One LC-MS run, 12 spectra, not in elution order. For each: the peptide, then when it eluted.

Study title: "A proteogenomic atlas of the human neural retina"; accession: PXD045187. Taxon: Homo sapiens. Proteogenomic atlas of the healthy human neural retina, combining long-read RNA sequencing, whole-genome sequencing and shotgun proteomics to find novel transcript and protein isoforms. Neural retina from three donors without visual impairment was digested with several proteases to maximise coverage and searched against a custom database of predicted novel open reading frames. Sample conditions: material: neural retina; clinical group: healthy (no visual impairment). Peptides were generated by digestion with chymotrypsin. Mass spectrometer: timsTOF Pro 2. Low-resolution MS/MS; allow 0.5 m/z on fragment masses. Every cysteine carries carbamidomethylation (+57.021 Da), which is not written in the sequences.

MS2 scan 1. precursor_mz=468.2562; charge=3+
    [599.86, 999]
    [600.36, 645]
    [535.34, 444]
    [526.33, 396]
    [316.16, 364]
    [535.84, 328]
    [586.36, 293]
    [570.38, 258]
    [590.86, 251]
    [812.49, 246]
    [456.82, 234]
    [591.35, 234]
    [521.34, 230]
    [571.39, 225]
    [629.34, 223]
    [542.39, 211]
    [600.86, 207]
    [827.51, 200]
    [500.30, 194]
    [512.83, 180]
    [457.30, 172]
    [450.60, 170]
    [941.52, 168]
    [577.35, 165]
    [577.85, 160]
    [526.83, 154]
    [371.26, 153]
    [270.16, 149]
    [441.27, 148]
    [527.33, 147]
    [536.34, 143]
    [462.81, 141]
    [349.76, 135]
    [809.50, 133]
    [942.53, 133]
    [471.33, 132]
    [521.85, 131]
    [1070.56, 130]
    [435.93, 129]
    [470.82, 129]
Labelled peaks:
  316.16 y2-H2O
  349.76 b6²⁺
  457.30 b4
  470.82 b8²⁺
  526.33 b9-H2O²⁺
  535.34 b9²⁺
  570.38 b5
  590.86 b10-H2O²⁺
  599.86 b10²⁺
  809.50 b7-H2O
  827.51 b7
Best match: KEKAIKELEEW
How sure: almost certain
Elution time: 19.5 minutes

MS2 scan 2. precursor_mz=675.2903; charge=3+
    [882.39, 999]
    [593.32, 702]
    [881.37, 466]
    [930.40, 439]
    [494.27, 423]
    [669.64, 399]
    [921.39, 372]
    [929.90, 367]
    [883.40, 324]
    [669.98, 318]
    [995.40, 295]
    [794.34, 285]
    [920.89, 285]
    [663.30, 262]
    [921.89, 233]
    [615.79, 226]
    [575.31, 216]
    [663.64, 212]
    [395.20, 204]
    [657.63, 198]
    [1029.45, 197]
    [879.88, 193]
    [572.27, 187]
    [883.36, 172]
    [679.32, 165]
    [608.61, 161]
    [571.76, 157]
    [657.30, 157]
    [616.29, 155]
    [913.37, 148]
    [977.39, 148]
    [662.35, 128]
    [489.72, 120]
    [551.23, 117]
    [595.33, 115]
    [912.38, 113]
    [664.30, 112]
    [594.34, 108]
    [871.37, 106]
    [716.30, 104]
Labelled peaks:
  395.20 b3
  494.27 b4
  571.76 y10²⁺
  575.31 b5-H2O
  593.32 b5
  594.34 b5 iso1
  615.79 b11²⁺
  662.35 b6-H2O
  663.30 b6-NH3
  669.64 precursor-H2O³⁺
  679.32 y6
  716.30 y13²⁺
  794.34 y7
  881.37 y8
  882.39 b8
  883.36 b8 iso1
  920.89 b17-H2O²⁺
  929.90 b17²⁺
  977.39 y9-H2O
  995.40 y9
  1029.45 b9
Best match: EHQVVSSDFNSDTHSSTF
How sure: almost certain
Elution time: 19.8 minutes

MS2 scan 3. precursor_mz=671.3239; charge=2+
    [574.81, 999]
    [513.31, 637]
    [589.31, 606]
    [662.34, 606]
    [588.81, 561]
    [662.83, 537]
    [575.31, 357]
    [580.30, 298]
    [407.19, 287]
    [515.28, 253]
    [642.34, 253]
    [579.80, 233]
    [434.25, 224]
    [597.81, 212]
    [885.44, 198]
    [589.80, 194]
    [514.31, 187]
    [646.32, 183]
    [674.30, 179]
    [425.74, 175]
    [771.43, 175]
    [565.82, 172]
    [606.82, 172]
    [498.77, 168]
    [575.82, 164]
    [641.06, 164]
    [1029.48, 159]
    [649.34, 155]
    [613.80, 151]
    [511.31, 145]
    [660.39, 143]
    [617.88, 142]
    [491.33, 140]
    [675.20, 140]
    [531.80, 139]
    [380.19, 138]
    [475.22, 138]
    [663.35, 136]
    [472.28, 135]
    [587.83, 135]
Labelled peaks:
  513.31 b4
  514.31 b4 iso1
  588.81 b10²⁺
  606.82 y10²⁺
  642.34 b5
  662.34 precursor-H2O²⁺
  885.44 b7
  1029.48 b9
Best match: ERVQEKDSGFF
How sure: almost certain
Elution time: 19.0 minutes

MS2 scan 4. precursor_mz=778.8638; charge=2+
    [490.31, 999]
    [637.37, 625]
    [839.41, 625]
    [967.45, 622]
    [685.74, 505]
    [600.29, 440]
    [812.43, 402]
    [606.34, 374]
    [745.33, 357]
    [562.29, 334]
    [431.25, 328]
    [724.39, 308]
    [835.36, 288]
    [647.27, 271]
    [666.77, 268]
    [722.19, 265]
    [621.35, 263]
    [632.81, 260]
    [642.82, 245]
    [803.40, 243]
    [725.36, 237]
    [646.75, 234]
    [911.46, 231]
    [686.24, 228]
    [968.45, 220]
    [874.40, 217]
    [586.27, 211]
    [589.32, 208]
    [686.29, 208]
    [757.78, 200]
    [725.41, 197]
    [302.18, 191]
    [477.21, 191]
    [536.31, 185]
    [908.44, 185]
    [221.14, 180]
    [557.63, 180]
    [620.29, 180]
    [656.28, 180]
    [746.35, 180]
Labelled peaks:
  477.21 b4
  490.31 y4
  562.29 a5
  606.34 y10²⁺
  620.29 y5-NH3
  637.37 y5
  724.39 y6
  839.41 y7
  967.45 y8
  968.45 y8 iso1
Best match: MVDMLQDSFPARF
How sure: almost certain
Elution time: 38.3 minutes

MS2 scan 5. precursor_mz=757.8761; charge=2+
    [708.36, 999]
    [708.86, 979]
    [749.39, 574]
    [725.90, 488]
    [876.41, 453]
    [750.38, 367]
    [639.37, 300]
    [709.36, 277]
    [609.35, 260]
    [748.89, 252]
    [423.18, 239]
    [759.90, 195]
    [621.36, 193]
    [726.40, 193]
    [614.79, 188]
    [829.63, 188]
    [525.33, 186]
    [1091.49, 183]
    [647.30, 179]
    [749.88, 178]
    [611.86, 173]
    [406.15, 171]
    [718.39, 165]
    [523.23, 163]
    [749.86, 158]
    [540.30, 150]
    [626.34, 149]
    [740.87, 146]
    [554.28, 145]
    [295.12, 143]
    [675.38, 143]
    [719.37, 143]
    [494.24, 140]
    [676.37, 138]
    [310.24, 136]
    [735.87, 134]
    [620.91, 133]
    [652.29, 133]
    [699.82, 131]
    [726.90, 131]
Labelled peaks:
  295.12 y2
  310.24 b3
  406.15 y3-NH3 or b4-H2O
  423.18 y3
  525.33 b5
  621.36 b6-H2O
  639.37 b6
  675.38 b12²⁺
  708.36 y12²⁺
  718.39 b7-H2O
  748.89 precursor-H2O²⁺
  876.41 y7
  1091.49 y9
Best match: VPLNTNPKEVQEM[Oxidation]
How sure: almost certain
Elution time: 15.8 minutes

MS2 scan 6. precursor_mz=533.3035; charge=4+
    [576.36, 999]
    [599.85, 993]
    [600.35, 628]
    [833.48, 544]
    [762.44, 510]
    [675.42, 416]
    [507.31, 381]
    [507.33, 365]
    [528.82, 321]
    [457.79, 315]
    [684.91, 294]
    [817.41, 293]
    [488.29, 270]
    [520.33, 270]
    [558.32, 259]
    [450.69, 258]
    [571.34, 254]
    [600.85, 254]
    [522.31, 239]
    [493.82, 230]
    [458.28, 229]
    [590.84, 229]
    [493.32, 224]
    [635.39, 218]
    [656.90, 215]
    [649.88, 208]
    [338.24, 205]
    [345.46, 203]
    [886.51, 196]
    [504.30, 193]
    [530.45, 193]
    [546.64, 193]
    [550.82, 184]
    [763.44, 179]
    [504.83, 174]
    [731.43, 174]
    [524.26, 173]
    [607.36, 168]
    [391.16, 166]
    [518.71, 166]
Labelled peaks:
  338.24 y6²⁺
  457.79 b9²⁺
  488.29 y4-NH3
  507.31 b10²⁺
  528.82 precursor-H2O⁴⁺
  558.32 y5-H2O
  571.34 b11²⁺
  576.36 y5
  590.84 b12-H2O²⁺
  599.85 b12²⁺
  675.42 y6
  684.91 b14²⁺
  762.44 y7
  763.44 y7 iso1
  833.48 y8
Best match: VGSKTREGVVQGVASVAEKTK
How sure: almost certain
Elution time: 16.2 minutes

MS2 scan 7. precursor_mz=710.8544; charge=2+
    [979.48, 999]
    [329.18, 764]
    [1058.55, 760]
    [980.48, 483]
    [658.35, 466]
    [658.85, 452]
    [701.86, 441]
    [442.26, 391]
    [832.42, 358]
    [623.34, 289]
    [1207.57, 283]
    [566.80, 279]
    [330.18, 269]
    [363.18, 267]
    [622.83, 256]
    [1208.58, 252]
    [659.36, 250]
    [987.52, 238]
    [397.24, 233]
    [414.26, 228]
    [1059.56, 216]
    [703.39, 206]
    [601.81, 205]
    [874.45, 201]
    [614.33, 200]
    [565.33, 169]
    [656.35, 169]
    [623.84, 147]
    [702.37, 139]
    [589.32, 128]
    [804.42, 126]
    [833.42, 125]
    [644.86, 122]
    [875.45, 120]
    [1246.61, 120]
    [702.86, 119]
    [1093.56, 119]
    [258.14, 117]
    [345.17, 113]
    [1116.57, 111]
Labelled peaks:
  329.18 b3
  345.17 y4-H2O
  363.18 y4
  414.26 a4
  442.26 b4
  589.32 b5
  622.83 b11²⁺
  658.35 b12²⁺
  701.86 precursor-H2O²⁺
  703.39 y7
  832.42 y8
  833.42 y8 iso1
  874.45 b7
  875.45 b7 iso1
  979.48 y9
  980.48 y9 iso1
  987.52 b8
  1058.55 b9
  1059.56 b9 iso1
  1207.57 y11
  1208.58 y11 iso1
Best match: VNDIFERIAGEAS
How sure: almost certain
Elution time: 31.8 minutes

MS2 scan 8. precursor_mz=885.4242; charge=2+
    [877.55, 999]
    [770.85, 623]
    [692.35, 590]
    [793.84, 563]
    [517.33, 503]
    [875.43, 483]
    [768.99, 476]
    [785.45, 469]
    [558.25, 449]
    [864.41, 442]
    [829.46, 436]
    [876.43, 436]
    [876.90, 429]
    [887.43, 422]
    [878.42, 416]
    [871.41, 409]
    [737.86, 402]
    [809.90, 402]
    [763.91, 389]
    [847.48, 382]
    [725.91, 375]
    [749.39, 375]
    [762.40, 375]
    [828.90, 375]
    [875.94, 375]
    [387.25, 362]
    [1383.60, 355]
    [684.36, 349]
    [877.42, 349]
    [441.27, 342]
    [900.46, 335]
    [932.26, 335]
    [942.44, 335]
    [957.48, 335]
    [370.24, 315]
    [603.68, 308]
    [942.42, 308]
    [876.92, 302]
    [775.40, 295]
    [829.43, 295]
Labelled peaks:
  370.24 y3
  387.25 b3
  441.27 y4
  684.36 y6
  692.35 y13²⁺
  828.90 y15²⁺
  829.46 b7
  900.46 b8
  957.48 b9
  1383.60 y13
Best match: ICIAENKAGEQDATIH
How sure: almost certain
Elution time: 15.8 minutes

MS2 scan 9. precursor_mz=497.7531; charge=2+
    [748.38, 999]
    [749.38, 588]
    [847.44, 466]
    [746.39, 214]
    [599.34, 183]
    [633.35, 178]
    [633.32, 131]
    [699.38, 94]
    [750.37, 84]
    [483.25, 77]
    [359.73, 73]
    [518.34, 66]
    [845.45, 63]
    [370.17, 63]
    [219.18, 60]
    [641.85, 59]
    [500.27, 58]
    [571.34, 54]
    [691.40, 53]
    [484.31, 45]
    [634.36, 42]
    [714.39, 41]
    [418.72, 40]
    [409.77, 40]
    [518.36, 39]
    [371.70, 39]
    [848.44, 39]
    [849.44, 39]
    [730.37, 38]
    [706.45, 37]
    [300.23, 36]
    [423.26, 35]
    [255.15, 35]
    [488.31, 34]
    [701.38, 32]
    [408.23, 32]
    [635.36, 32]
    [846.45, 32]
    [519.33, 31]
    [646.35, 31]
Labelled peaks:
  219.18 a2
  500.27 y4-H2O
  518.34 y4
  633.32 y5 or b5
  730.37 y6-H2O
  746.39 b6
  748.38 y6
  749.38 y6 iso1
  845.45 b7
  846.45 b7 iso1
  847.44 y7
  848.44 y7 iso1
Best match: FVDDRLVM
How sure: almost certain
Elution time: 27.5 minutes

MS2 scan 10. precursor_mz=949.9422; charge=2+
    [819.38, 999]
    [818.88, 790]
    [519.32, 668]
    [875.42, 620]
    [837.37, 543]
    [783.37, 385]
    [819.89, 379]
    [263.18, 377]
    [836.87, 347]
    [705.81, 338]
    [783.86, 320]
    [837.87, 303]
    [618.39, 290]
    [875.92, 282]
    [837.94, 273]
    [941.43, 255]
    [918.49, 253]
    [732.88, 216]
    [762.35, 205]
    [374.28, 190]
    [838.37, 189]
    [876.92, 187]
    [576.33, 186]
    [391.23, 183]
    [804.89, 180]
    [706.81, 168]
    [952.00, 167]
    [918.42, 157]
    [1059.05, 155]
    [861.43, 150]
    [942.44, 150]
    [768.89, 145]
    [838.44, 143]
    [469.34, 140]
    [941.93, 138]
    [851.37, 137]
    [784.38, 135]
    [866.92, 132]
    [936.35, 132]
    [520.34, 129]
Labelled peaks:
  263.18 y2
  374.28 b3
  391.23 y4
  519.32 y5
  520.34 y5 iso1
  576.33 b5
  618.39 y6
  783.37 b14²⁺
  818.88 b15²⁺
  836.87 y15²⁺
  851.37 b7
  875.42 b16²⁺
Best match: IIFSDCDMNNAVKGALM
How sure: almost certain
Elution time: 35.2 minutes

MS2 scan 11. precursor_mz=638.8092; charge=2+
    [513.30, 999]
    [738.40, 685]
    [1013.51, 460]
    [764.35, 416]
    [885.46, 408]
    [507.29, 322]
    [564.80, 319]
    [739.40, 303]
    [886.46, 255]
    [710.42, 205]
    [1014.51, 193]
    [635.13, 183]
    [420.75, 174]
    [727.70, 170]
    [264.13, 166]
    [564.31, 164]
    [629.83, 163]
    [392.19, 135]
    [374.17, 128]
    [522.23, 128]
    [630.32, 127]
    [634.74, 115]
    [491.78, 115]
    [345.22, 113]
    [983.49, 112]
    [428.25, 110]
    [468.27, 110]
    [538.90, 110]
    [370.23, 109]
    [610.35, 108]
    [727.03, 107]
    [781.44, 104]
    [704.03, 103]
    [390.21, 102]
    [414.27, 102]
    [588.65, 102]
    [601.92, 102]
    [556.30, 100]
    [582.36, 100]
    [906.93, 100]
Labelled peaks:
  264.13 y2
  374.17 y3-H2O
  392.19 y3
  507.29 b8²⁺
  513.30 b4
  522.23 y4-NH3
  564.31 b9²⁺
  582.36 y9²⁺ or a5
  610.35 b5
  629.83 precursor-H2O²⁺
  710.42 a6
  738.40 b6
  739.40 b6 iso1
  764.35 y6
  885.46 b7
  886.46 b7 iso1
  1013.51 b8
  1014.51 b8 iso1
Best match: LRDQPQFQNM
How sure: almost certain
Elution time: 19.6 minutes

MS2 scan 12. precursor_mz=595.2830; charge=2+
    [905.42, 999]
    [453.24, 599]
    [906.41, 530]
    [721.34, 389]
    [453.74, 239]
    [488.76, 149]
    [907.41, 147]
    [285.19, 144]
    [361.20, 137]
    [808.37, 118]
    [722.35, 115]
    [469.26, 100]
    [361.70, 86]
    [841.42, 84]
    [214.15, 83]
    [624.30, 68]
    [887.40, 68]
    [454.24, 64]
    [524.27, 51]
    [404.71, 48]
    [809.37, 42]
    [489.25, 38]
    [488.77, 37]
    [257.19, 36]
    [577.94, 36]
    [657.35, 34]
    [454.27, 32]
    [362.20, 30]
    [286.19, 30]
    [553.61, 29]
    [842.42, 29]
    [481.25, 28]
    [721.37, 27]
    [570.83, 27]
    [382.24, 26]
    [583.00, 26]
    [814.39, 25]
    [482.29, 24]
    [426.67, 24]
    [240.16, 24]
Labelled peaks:
  214.15 b3
  257.19 a4
  285.19 b4
  361.20 y7²⁺
  382.24 b5
  404.71 y8²⁺
  453.24 y9²⁺
  469.26 b6
  488.76 y10²⁺
  524.27 y11²⁺
  624.30 y6
  721.34 y7
  808.37 y8
  809.37 y8 iso1
  887.40 y9-H2O
  905.42 y9
  906.41 y9 iso1
Best match: AAAAPSPGSARSM[Oxidation]
How sure: almost certain
Elution time: 8.3 minutes